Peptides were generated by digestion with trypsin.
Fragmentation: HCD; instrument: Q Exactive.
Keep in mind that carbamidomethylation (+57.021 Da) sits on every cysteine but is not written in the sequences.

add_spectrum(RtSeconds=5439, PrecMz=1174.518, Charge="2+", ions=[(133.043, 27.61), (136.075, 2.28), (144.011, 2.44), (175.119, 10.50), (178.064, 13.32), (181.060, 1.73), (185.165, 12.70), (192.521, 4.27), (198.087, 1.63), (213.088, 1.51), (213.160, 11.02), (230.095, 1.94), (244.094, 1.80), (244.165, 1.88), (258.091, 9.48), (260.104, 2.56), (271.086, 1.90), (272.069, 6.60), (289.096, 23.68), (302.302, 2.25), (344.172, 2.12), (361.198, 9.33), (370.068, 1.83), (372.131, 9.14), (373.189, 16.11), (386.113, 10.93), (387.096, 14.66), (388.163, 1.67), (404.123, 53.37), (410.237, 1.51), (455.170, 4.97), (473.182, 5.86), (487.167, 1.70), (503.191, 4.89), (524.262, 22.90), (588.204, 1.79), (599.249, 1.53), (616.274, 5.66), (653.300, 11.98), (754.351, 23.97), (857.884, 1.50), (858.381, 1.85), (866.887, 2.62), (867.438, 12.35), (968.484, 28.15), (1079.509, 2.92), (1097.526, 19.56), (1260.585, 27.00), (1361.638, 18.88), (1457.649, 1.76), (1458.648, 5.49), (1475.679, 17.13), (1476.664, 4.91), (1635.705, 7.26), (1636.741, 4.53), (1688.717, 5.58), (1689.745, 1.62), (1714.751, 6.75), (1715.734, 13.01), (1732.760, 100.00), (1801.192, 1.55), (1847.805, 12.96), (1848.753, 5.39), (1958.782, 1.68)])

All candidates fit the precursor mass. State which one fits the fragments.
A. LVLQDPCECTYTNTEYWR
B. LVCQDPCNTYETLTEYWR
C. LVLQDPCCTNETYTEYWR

Result: B, LVCQDPCNTYETLTEYWR.

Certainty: 0.99
Peak assignments:
133.04 → Imm-C(cam)
136.08 → Imm-Y
175.12 → y1
185.17 → a2
213.09 → internal-DP
213.16 → b2
230.10 → internal-PC-28
244.09 → internal-QD
258.09 → internal-PC
260.10 → internal-VC
289.10 → internal-CQ
344.17 → y2-17
361.20 → y2
372.13 → internal-PCN
373.19 → b3
388.16 → internal-VCQ
404.12 → internal-CQD
473.18 → internal-PCNT
503.19 → internal-VCQD
524.26 → y3
599.25 → b5-17
616.27 → b5
653.30 → y4
754.35 → y5
857.88 → y13-18^2
858.38 → y13-18^2+i
866.89 → y13^2
867.44 → y6
968.48 → y7
1079.51 → y8-18
1097.53 → y8
1260.59 → y9
1361.64 → y10
1458.65 → y11-17
1475.68 → y11
1635.71 → y12
1714.75 → y13-18
1715.73 → y13-17
1732.76 → y13
1847.81 → y14